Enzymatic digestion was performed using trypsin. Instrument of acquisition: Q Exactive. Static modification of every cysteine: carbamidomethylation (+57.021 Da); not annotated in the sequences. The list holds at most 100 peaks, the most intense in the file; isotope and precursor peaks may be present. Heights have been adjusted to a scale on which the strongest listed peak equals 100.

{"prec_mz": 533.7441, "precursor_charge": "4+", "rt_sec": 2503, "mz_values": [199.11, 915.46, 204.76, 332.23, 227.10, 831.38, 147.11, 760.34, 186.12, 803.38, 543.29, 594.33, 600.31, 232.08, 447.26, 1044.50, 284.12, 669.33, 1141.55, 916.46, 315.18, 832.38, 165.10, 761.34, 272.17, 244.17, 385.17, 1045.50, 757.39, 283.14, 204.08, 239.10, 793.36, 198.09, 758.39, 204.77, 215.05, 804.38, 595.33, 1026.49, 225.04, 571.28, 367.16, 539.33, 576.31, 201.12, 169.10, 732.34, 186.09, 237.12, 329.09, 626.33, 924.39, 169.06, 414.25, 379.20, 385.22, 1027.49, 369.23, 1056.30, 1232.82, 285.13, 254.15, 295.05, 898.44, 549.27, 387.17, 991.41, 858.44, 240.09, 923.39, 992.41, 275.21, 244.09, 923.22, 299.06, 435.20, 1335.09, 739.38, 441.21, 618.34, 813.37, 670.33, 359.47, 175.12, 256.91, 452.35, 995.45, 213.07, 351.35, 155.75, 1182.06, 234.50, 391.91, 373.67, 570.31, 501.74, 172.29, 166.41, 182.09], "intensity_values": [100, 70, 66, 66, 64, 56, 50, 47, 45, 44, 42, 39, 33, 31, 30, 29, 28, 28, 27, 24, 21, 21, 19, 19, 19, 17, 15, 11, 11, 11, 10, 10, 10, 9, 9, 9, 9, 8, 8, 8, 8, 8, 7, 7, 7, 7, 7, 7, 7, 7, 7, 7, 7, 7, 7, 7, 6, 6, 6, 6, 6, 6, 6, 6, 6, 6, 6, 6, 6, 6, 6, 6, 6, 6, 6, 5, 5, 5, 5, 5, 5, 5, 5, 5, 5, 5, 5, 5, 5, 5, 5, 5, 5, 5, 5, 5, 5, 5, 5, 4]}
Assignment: GTRVEGCACPEGTYFDGKK 0.99
Theoretical neutral mass: 2130.9463 Da; Matched intensity: 69%
Ion assignments: [(199.11, "int. PE-28"), (915.46, "y8"), (332.23, "y3"), (227.10, "int. PE"), (831.38, "b8"), (147.11, "y1"), (760.34, "b7"), (186.12, "int. GK"), (803.38, "a8"), (543.29, "b5"), (594.33, "y5"), (600.31, "b6"), (232.08, "int. CA"), (447.26, "y4"), (1044.50, "y9"), (284.12, "int. PEG"), (1141.55, "y10"), (916.46, "y8 M+1"), (315.18, "b3"), (832.38, "b8 M+1"), (761.34, "b7 M+1"), (385.17, "int. PEGT"), (1045.50, "y9 M+1"), (757.39, "y6"), (204.08, "int. CA-28"), (758.39, "y6 M+1"), (804.38, "a8 M+1"), (595.33, "y5 M+1"), (1026.49, "y9-18"), (571.28, "y10^2+"), (576.31, "y5-18"), (732.34, "a7"), (414.25, "b4"), (379.20, "y6^2+"), (385.22, "int. RVE"), (1027.49, "y9-18 M+1"), (285.13, "int. PEG M+1"), (991.41, "b9"), (858.44, "y7"), (992.41, "b9 M+1"), (275.21, "y2"), (739.38, "y6-18"), (813.37, "b8-18")]